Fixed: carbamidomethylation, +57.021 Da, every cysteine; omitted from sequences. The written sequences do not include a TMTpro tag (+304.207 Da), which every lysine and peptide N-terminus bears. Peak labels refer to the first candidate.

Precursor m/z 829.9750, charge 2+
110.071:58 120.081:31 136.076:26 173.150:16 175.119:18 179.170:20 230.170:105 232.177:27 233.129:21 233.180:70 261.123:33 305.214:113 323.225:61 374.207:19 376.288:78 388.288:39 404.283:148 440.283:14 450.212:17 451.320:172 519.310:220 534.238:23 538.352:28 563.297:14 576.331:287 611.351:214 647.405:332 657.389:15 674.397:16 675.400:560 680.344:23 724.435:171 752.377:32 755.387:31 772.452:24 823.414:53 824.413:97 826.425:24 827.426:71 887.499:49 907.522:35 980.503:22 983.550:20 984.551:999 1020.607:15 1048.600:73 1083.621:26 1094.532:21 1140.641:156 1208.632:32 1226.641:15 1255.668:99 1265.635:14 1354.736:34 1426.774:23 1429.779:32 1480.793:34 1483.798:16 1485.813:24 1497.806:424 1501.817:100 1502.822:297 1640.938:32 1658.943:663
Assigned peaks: 451.32 y1, 611.35 y2, 724.44 y3, 887.50 y4, 984.55 y5, 1083.62 y6, 1140.64 y7, 1255.67 y8, 404.28 b1, 519.31 b2, 576.33 b3, 675.40 b4, 772.45 b5, 1048.60 b7, 1208.63 b8, 657.39 b4-18, 376.29 a1, 647.41 a4, 1020.61 a7, 1658.94 parent, 233.13 int. PY-28, 261.12 int. PY, 374.21 int. PYL, 534.24 int. PYLC, 136.08 immonium Y, 305.21 whole tag
Top candidate: VDGVPYLCK (confident)
Calculated mass: 1657.9359 Da
Error: -0.2 ppm
Share of listed intensity explained: 69%
Order not shown by the fragments: none

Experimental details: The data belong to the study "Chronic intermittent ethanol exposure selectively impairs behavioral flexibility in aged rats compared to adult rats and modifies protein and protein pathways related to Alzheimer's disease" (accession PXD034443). In terms of species, the sample is from Rattus norvegicus. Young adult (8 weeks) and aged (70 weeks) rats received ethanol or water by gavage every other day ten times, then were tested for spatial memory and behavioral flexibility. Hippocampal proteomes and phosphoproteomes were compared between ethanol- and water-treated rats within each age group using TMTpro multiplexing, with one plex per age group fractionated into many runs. Experimental condition: material: hippocampus; time: young adult (8 weeks old at start); tmt mix: ethanol gavage and water gavage rats; fraction: 9. Proteolysis: trypsin. Tandem mass spectra were obtained on Q Exactive HF.